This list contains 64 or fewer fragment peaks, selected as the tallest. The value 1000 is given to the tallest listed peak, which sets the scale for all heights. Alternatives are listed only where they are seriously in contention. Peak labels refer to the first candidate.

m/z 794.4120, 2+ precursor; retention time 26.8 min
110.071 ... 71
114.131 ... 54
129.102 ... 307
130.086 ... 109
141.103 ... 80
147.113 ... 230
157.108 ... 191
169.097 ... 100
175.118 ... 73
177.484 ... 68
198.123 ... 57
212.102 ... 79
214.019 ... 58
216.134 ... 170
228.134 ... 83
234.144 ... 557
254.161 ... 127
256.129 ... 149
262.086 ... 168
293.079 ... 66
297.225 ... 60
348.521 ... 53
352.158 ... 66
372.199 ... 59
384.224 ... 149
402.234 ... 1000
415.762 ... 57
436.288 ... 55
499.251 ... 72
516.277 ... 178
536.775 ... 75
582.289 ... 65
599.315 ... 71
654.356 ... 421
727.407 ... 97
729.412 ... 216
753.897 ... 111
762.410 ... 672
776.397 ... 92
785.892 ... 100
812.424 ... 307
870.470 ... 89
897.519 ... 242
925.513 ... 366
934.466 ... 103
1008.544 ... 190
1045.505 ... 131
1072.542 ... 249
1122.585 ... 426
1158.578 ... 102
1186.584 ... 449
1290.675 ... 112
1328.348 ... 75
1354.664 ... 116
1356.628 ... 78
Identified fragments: 147.113 y1, 234.144 y2, 402.234 y4, 516.277 y5, 776.397 y7, 934.466 y9, 254.161 b2, 654.356 b6, 812.424 b8, 925.513 b9, 1072.542 b10, 536.775 b10 2+, 1186.584 b11, 129.102 y1-H2O, 130.086 y1-NH3, 216.134 y2-H2O, 384.224 y4-H2O, 499.251 y5-NH3, 599.315 y6-CH4SO, 870.470 y9-CH4SO, 1045.505 y10-H2O, 1008.544 b10-CH4SO, 1122.585 b11-CH4SO, 1290.675 b13-CH4SO, 897.519 a9, 762.410 prec-CH4SO 2+, 785.892 prec-NH3 2+, 141.103 PA-CO internal, 169.097 PA internal, 212.102 NP internal, 256.129 PAS internal, 262.086 M(+15.99)N internal
Candidates: {"RPISAESAIM(+15.99)NPASK": 0.99}
Formula: C66H114N20O23S
Theoretical neutral mass: 1586.8086 Da
Explained intensity: 80%
Bond coverage: 8 of 14
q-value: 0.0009
Measured neutral mass: 1586.809 Da

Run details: The study compares how cells of the sponge Halichondria panicea respond to a native Vibrio isolate (Hal 281, from the sponge) and a foreign Vibrio isolate (NJ 1, from Nematostella vectensis). Whole sponges were incubated with either isolate or without added bacteria (seawater control) for 30 or 60 min, with 4 individuals per group. Dissociated sponge cell fractions were then analysed by label-free proteomics. Recorded for this sample: organism: Halichondria panicea; material: dissociated sponge cells. The protease here was trypsin. The mass spectrometer used was Q Exactive Plus, with HCD as the fragmentation method.